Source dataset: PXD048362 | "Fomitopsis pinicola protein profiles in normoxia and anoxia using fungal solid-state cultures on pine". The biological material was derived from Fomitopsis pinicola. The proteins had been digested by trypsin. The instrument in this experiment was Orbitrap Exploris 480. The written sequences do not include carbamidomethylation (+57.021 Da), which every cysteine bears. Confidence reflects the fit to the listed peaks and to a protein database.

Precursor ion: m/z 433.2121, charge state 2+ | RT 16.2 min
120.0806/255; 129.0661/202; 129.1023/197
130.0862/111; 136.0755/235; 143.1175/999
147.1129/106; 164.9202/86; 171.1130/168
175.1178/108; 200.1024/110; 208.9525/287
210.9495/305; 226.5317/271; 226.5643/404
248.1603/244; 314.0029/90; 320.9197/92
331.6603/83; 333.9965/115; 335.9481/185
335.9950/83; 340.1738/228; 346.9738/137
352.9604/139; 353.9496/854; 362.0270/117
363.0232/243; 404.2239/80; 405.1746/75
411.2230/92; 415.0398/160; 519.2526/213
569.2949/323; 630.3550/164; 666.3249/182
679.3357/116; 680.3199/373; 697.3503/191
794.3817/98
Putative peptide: AGAFDQTR
Probability correct: 0.90
Calculated monoisotopic mass: 864.4090 Da; Precursor error: +0.8 ppm; Explained intensity: 15%; Precursor neutral mass: 864.410 Da
Fragment assignments:
175.1178,y1+
404.2239,y3+
519.2526,y4+
666.3249,y5+
794.3817,y7+
129.0661,b2+
200.1024,b3+
120.0806,imm F